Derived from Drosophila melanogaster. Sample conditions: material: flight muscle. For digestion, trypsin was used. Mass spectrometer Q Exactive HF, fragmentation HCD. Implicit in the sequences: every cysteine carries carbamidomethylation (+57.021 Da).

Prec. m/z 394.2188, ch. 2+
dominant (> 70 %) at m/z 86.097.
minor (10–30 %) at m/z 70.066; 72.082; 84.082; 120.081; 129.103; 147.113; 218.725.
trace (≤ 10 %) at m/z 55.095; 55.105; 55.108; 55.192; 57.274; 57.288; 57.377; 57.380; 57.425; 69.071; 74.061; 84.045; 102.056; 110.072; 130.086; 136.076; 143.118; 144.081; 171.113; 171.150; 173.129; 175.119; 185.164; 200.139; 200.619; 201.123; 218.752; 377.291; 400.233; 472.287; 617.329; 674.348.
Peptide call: IGEEIAR [0.35]; else IGELAER [0.25]; else IGGGAGIDK [0.10]
Different peptides fit this precursor.
Matched peaks for the first candidate: y1+ (175.119), y5+ (617.329), y6+ (674.348), b2+ (171.113), a2+ (143.118), imm(E-H2O) (84.045), imm(L/I) (86.097), imm(E) (102.056)